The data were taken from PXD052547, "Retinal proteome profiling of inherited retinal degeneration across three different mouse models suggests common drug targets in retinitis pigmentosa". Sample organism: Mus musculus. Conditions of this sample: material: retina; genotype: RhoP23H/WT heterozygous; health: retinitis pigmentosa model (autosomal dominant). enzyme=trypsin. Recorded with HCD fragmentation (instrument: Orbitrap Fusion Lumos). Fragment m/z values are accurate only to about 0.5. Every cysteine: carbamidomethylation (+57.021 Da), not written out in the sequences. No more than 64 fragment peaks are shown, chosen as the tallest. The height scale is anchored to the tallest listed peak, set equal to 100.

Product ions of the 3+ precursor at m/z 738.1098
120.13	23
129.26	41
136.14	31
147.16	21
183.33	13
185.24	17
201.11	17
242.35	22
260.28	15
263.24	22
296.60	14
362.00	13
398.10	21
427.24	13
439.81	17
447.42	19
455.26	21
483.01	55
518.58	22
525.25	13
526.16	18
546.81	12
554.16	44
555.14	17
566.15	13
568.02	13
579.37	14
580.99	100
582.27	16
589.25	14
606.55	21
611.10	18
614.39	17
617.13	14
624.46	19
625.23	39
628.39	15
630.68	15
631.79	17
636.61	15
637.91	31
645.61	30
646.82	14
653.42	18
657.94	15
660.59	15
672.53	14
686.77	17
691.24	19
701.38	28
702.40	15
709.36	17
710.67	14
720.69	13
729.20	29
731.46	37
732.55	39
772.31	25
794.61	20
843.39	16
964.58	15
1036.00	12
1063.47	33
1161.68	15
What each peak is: 120.13 -> immonium F, 147.16 -> y1, 260.28 -> y2, 439.81 -> y7^2, 447.42 -> b9^2, 483.01 -> b10^2, 518.58 -> b11^2, 566.15 -> b12-H2O^2, 624.46 -> b6 or y12^2, 709.36 -> y14^2, 731.46 -> y6, 794.61 -> y16^2 or b8, 964.58 -> b10, 1063.47 -> y10
Peptide call: IKPTALIGVAAIGGAFTEQILK isolated at M+1
Match confidence: 90%
Other candidates: -
PTMs: none; Chemical formula: C103H175N25O28; Calculated monoisotopic mass: 2210.3038 Da; Source protein: NADP-dependent malic enzyme (Me1, P06801); Protein positions: 371-392; Protein's organism: Mus musculus; Observed mass: 2211.308 Da (M+1 peak)